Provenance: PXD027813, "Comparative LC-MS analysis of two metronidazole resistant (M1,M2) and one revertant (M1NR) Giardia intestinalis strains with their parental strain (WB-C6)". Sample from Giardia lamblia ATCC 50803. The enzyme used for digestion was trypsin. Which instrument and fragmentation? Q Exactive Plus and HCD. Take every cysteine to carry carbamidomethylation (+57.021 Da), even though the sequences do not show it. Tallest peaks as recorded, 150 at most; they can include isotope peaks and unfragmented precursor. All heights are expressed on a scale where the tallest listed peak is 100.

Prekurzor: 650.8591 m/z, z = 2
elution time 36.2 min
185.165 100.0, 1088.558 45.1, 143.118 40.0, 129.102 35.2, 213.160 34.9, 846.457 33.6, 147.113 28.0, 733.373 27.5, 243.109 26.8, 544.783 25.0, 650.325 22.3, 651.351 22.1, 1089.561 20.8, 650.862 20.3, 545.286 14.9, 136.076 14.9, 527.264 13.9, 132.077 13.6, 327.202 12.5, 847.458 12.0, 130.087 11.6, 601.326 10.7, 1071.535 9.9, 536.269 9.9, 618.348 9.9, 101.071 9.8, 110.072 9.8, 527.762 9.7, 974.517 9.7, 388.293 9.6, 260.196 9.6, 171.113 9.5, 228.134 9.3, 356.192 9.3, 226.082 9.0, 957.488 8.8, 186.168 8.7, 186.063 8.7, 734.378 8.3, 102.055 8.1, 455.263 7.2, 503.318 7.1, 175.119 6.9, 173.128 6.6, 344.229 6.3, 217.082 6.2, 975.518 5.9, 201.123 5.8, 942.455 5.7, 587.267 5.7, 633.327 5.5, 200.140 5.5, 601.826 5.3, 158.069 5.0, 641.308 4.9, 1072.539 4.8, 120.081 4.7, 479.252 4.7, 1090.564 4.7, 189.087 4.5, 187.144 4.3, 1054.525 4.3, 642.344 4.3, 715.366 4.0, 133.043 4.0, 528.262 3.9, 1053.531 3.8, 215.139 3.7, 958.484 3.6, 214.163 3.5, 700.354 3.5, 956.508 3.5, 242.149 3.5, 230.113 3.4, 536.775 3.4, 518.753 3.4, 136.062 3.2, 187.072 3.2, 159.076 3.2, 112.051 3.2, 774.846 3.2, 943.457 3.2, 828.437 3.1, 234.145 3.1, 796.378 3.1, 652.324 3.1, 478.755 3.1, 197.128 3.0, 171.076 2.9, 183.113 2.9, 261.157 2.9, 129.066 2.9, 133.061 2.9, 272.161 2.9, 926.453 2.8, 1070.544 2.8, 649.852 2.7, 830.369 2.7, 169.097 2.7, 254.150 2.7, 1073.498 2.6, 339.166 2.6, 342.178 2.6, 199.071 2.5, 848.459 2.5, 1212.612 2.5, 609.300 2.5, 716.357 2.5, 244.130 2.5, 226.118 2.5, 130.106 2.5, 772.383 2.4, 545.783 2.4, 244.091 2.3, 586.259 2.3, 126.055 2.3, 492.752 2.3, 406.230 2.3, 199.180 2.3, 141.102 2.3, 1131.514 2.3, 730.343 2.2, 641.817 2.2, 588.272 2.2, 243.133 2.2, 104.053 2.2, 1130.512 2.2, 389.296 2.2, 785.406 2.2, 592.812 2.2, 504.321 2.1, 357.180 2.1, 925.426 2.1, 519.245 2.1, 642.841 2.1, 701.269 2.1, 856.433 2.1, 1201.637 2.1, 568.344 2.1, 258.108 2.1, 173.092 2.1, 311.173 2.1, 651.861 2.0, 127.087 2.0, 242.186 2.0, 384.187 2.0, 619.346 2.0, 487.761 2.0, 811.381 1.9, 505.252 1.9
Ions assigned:
- y1, 147.113
- y2, 260.196
- y3, 388.293
- y4, 503.318
- y5, 618.348
- y6, 733.373
- y7, 846.457
- y8, 974.517
- y8(2+), 487.761
- y9, 1088.558
- y9(2+), 544.783
- y10, 1201.637
- y10(2+), 601.326
- b2, 213.160
- b3, 327.202
- b4, 455.263
- b5, 568.344
- y1-H2O, 129.102
- y1-NH3, 130.087
- y2-H2O, 242.186
- y6-H2O, 715.366
- y8-H2O, 956.508
- y8-NH3, 957.488
- y8-H2O(2+), 478.755
- y8-NH3(2+), 479.252
- y9-H2O, 1070.544
- y9-NH3, 1071.535
- y9-NH3(2+), 536.269
- y10-NH3(2+), 592.812
- a2, 185.165
- precursor-NH3(2+), 642.344
- precursor(2+), 650.862
- int(IN-CO), 200.140
- int(IN), 228.134
- int(QL), 242.149
- int(NQ), 243.109
- int(DK), 244.130
- int(INQ), 356.192
- int(QLD), 357.180
- Imm-Q, 101.071
- y1-H2O M+1, 130.106
- a2 M+1, 186.168
- b2 M+1, 214.163
- y3 M+1, 389.296
- y4 M+1, 504.321
- y9-NH3(2+) M+1, 536.775
- y9(2+) M+1, 545.286
- y9(2+) M+2, 545.783
- y10(2+) M+1, 601.826
- y5 M+1, 619.346
- precursor-NH3(2+) M+1, 642.841
- y6 M+1, 734.378
- y7 M+1, 847.458
- y7 M+2, 848.459
- y8-NH3 M+1, 958.484
- y8 M+1, 975.518
- y9-NH3 M+1, 1072.539
- y9 M+1, 1089.561
- y9 M+2, 1090.564
First choice: VINQLDDDKLK
Estimated probability: 99%
Other possibilities: none
Monoisotopic mass: 1299.7034 Da | Error: +0.2 ppm | Matched intensity: 61% | Bond coverage: 10 of 10 | Taxon: Giardia intestinalis | Observed mass: 1299.704 Da | Order not fixed by the main ion series: none